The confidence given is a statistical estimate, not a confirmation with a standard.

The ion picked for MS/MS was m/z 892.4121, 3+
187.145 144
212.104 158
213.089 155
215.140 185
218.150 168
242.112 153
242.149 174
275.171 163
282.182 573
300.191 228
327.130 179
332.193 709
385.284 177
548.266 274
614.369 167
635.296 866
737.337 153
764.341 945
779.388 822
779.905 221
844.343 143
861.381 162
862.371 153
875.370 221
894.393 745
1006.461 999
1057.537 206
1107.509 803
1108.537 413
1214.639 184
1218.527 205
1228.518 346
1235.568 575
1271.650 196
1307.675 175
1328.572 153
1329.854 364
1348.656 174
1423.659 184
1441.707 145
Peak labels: int. TI-CO = 187.15; int. TI = 215.14; y2+ = 218.15; int. LQ = 242.15; y3+ = 275.17; b4-H2O+ = 327.13; y4+ = 332.19; y6+ = 548.27; y7+ = 635.30; y8+ = 764.34; b9-H2O+ = 861.38; y9-H2O+ = 875.37; y10+ = 1006.46; y11+ = 1107.51; b12+ = 1228.52; y12+ = 1235.57; y13+ = 1348.66
Putative peptide: EASGFANTTYADVLQTIEESSEGGAK
Estimated confidence: probable
Modifications: none | Chemical formula: C113H175N29O46 | Precursor mass error: -3.8 ppm | Matched intensity: 54% | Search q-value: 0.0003 | Measured neutral mass: 2674.214 Da

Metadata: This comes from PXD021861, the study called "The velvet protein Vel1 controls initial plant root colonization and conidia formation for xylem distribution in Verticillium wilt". Derived from Verticillium dahliae JR2. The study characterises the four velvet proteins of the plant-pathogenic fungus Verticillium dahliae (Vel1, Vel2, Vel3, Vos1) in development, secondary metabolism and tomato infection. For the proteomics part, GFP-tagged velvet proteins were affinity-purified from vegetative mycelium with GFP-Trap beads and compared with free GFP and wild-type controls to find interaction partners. Experimental condition: strain: JR2; material: mycelium; medium: potato dextrose medium; time: 72 h growth; extract: GFP-Trap affinity pull-down. Enzymatic digestion was performed using trypsin. What were the spectra measured on? Q Exactive HF. Fragments with a clear isotope pattern were recalculated as singly charged ions.